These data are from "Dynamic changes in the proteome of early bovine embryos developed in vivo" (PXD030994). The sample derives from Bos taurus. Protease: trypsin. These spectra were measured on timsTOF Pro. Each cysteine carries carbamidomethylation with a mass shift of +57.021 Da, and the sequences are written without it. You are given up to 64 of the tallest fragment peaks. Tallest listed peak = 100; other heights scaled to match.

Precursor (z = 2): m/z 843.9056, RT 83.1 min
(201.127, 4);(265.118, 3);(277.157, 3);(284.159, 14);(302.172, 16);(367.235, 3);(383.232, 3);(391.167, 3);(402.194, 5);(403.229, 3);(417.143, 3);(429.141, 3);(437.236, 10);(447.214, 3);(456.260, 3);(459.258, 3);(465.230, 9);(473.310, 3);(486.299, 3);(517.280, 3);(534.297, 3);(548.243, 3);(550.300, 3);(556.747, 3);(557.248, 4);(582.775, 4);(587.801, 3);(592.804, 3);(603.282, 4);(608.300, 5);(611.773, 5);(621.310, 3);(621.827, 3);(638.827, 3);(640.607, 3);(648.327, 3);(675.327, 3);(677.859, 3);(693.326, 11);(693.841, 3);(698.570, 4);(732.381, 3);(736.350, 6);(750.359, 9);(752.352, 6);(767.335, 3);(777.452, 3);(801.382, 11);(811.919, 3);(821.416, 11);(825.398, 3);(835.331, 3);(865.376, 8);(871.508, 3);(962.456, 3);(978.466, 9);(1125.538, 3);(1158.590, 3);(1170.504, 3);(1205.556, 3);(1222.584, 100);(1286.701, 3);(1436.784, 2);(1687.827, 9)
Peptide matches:
- TSIYPFLDFM[Oxidation]PSPR | 99%
Modified residues: oxidation on M10
Theoretical neutral mass: 1685.8123 Da
Backbone bonds with an ion: 8 of 13
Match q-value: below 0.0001
Peak annotations: 1222.58 = y10, 302.17 = b3, 284.16 = b3-H2O, 801.38 = y7-CH4SO, 693.33 = y11^2, 437.24 = a4, 465.23 = b4, 750.36 = y6, 978.47 = y8, 865.38 = y7, 603.28 = y5, 456.26 = y4, 767.34 = internal-PFLDFM[Oxidation], 447.21 = b4-H2O, 1125.54 = y9, 1158.59 = y10-CH4SO, 1205.56 = y10-NH3